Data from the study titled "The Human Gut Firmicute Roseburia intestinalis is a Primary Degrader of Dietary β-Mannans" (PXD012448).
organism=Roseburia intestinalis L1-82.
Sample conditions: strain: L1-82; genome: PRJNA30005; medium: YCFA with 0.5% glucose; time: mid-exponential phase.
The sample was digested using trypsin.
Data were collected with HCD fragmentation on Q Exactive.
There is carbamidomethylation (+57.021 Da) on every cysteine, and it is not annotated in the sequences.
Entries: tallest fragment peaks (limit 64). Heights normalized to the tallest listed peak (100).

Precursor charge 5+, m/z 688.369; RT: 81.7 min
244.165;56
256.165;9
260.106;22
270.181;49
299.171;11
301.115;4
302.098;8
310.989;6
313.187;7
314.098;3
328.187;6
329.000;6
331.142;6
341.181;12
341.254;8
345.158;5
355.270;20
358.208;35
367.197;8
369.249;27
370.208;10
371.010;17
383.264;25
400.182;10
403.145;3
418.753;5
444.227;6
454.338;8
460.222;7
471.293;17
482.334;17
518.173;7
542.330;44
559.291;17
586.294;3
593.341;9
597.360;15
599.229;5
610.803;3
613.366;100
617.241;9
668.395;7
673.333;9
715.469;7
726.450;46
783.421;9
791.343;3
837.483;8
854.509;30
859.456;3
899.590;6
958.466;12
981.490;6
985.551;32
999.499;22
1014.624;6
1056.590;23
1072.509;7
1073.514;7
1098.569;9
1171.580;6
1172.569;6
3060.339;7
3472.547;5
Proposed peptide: IGVIVDADTDVVNDAVKEAMVNIAMQIAALNPK
P(correct): 99%
Mods: none | Protein: Elongation factor Ts (tsf, C7GBS4) | Species: Roseburia intestinalis | Precursor neutral mass: 3436.809 Da | Residues whose order the peaks leave open: I1-V3, T9-D10, V12-I23, P32-K33
Identified fragments:
| m/z | ion |
|---|---|
| 244.165 | y2 +PK |
| 358.208 | y3 +N |
| 471.293 | y4 +L |
| 542.330 | y5 +A |
| 613.366 | y6 +A |
| 726.450 | y7 +I |
| 854.509 | y8 +Q |
| 985.551 | y9 +M |
| 1056.590 | y10 +A |
| 270.181 | b3 +IGV |
| 383.264 | b4 +I |
| 482.334 | b5 +V |
| 597.360 | b6 +D |
| 668.395 | b7 +A |
| 783.421 | b8 +D |
| 999.499 | b10 +TD |
| 1098.569 | b11 +V |
| 341.181 | y3-NH3 |
| 837.483 | y8-NH3 |
| 981.490 | b10-H2O |
| 355.270 | a4 |
| 454.338 | a5 |
| 256.165 | int IAA |
| 260.106 | int MQ |
| 299.171 | int NIA |
| 301.115 | int NDA |
| 302.098 | int DAD |
| 313.187 | int VVN |
| 328.187 | int IVD |
| 331.142 | int AMQ |
| 345.158 | int MVN |
| 369.249 | int GVIV |
| 370.208 | int AALN |
| 400.182 | int VNDA |
| 403.145 | int DADT |
| 444.227 | int IAMQ |
| 460.222 | int KEAM |